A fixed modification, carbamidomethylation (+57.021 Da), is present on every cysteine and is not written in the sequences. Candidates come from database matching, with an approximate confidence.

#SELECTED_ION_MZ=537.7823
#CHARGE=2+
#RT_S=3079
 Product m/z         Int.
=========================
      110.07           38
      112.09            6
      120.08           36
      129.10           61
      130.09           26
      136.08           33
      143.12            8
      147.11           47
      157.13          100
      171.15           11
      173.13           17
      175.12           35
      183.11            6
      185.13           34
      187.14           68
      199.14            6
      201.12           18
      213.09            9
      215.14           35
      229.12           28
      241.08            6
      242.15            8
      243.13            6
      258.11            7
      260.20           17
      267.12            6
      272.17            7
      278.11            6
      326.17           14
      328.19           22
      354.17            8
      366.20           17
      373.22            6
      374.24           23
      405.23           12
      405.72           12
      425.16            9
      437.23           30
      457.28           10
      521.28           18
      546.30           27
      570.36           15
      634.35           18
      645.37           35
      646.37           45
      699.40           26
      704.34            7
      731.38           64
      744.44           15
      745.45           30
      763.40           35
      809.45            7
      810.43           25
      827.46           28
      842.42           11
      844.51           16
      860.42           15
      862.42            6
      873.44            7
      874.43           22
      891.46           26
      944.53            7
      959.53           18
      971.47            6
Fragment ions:
175.12	y1 +R
272.17	y2 +P
373.22	y3 +T
731.38	y7
366.20	y7^2
860.42	y8 +E
215.14	b2 +TL
842.42	y8-18
326.17	b3-18
187.14	a2
112.09	imm. R-17
120.08	imm. F
Best hit: TLEPGGFTPR
Confidence in the match: firm
Next best: none
Modified residues: none
Error: -0.5 ppm
Matched intensity: 23%
From protein: Cupin domain-containing protein (GQ588_05260, A0A857DIR6)
Protein positions: 43-52
Protein's organism: Dehalobacter restrictus
Precursor neutral mass: 1073.550 Da
Specificity: one end was not made by the enzyme
Stretches of unproven order: T1-L2, P4-F7

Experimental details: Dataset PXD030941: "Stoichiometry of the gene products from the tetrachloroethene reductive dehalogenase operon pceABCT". The sample is from Dehalobacter restrictus. Protein digestion was performed with trypsin. Instrument: Orbitrap Exploris 480, HCD.